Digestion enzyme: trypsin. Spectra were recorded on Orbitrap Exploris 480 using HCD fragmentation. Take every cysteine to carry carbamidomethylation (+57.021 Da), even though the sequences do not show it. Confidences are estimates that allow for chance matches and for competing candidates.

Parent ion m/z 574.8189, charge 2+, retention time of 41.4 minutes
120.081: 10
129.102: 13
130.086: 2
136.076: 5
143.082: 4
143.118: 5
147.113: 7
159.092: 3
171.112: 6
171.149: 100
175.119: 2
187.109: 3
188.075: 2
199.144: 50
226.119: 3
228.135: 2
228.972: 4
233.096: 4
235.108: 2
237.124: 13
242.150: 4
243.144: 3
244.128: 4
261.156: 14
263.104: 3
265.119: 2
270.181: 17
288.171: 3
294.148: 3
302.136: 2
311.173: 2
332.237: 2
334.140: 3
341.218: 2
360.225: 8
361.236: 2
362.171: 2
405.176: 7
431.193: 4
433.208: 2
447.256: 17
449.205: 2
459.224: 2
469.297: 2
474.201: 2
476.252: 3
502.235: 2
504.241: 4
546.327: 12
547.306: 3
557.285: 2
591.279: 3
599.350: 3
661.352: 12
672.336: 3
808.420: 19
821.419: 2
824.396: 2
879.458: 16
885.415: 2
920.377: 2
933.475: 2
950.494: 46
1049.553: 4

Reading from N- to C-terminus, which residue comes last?
Residue: lysine (K).

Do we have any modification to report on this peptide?
No, none to report.

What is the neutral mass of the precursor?
The value is 1147.623 Da, the product of (m/z − 1.00728) and 2.

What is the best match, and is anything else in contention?
VVAAFDVSVNK
Est. probability: 99%

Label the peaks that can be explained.
Imm-F = 120.08 | y1-H2O = 129.10 | y1-NH3 = 130.09 | AA internal = 143.08 | VA-CO internal = 143.12 | y1 = 147.11 | VA internal = 171.11 | a2 = 171.15 | VS internal = 187.11 | b2 = 199.14 | FD-CO internal = 235.11 | VAA internal = 242.15 | y2-H2O = 243.14 | y2-NH3 = 244.13 | y2 = 261.16 | FD internal = 263.10 | b3 = 270.18 | DVS internal = 302.14 | AFD internal = 334.14 | b4 = 341.22 | y3 = 360.23 | FDV internal = 362.17 | AAFD internal = 405.18 | AFDV internal = 433.21 | y4 = 447.26 | FDVS internal = 449.21 | y5 = 546.33 | y6 = 661.35 | y7 = 808.42 | y8 = 879.46 | y9-NH3 = 933.48 | y9 = 950.49 | y10 = 1049.55

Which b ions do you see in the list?
b2, b3 and b4.

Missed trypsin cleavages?
There are none.